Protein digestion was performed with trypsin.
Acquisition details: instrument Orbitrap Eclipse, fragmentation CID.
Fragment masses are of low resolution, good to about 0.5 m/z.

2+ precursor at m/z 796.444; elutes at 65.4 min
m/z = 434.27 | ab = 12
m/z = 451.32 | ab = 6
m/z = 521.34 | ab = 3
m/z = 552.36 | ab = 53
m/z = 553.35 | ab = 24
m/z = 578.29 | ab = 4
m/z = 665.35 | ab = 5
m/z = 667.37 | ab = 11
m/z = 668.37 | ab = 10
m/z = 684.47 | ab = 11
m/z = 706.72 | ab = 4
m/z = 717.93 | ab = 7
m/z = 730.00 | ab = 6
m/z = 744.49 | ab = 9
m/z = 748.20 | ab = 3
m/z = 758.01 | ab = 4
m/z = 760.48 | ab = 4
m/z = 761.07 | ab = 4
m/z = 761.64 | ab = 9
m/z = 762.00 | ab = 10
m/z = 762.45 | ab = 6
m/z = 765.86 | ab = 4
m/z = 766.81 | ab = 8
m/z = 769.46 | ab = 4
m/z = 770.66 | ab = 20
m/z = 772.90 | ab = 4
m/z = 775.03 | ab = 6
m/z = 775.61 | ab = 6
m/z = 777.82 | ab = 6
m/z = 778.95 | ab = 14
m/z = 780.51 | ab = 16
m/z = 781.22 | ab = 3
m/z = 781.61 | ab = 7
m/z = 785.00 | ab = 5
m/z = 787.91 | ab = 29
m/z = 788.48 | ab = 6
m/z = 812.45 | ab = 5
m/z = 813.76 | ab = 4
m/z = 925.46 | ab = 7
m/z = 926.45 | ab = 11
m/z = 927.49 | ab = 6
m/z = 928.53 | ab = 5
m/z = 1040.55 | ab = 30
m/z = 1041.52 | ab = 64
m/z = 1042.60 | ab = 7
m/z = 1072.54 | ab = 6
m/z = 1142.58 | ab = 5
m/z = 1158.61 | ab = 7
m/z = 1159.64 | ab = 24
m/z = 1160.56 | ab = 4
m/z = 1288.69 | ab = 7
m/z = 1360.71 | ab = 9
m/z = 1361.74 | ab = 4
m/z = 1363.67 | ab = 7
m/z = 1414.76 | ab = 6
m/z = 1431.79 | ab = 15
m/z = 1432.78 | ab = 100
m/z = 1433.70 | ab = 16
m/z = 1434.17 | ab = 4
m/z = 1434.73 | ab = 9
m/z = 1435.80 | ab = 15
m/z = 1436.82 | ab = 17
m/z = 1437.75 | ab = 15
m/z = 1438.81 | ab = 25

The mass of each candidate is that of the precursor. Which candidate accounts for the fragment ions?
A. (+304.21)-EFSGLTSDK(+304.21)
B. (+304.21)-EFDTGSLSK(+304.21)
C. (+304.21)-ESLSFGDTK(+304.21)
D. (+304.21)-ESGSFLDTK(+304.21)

Chosen: D ((+304.21)-ESGSFLDTK(+304.21)). Count of matched b and y ions: 4 for A, 3 for B, 8 for C and 13 for D.

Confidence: 99%
Ion assignments: 451.32 is y1; 552.36 is y2; 667.37 is y3; 780.51 is y4; 1158.61 is y8; 434.27 is b1; 521.34 is b2; 578.29 is b3; 665.35 is b4; 812.45 is b5; 925.46 is b6; 1040.55 is b7; 553.35 is y2+i